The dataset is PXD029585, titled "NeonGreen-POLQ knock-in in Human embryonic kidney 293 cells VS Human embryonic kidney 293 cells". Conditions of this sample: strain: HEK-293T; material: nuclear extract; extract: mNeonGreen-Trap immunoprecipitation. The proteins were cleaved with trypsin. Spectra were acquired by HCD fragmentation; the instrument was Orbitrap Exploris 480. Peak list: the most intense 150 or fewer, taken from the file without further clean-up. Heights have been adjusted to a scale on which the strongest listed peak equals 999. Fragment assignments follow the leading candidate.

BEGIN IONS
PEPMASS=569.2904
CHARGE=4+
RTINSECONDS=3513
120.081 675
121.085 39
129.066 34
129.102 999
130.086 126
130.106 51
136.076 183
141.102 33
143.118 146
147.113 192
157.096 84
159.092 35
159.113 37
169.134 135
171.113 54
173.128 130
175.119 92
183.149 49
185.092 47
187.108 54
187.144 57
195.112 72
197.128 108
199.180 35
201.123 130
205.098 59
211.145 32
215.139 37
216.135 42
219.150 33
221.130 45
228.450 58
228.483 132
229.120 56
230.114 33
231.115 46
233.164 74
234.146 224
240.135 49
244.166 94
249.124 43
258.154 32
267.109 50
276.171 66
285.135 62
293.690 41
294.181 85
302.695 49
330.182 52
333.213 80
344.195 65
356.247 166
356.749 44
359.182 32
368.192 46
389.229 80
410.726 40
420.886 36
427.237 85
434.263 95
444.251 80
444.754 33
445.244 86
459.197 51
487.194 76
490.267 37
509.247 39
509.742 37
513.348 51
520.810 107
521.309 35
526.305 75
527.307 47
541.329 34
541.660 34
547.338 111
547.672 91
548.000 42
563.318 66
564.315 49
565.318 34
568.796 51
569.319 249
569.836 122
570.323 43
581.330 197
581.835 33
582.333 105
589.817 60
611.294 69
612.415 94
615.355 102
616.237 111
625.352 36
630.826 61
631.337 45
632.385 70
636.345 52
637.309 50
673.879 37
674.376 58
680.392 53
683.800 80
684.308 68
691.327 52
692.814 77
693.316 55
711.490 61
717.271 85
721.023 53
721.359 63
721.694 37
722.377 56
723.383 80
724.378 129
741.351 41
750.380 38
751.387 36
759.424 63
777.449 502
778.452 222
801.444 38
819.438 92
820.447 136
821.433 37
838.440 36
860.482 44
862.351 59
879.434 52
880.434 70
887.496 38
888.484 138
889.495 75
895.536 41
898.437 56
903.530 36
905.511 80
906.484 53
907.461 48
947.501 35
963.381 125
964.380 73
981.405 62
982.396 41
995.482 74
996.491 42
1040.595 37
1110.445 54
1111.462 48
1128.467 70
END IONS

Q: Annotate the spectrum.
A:
- y1, 147.11
- y2, 234.15
- y3, 333.21
- y4, 434.26
- y5, 581.33
- y6, 680.39
- y7, 777.45
- y7 2+, 389.23
- y8, 905.51
- y15 2+, 906.48
- y18 3+, 721.02
- b2, 201.12
- y1-H2O, 129.10
- y1-NH3, 130.09
- y2-H2O, 216.14
- y5-H2O, 563.32
- y8-H2O, 887.50
- y8-NH3, 888.48
- y8-H2O 2+, 444.25
- a2, 173.13
- internal PVF, 344.20
- internal PVFT, 445.24
- internal SDFH, 487.19
- imm. F, 120.08
- imm. Y, 136.08
- imm. F isotope, 121.09
- y1-H2O isotope, 130.11
- y8-H2O 2+ isotope, 444.75
- y5 isotope, 582.33
- y18 3+ isotope, 721.36
- y18 3+ 2nd isotope, 721.69
- y7 isotope, 778.45
- y8-NH3 isotope, 889.50

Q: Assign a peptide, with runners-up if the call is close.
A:
1. ISDFHETYTFKQPVFTVSK, confident, 99%

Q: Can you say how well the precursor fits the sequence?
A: From the calculated m/z, 569.2915, an error of -1.9 ppm follows.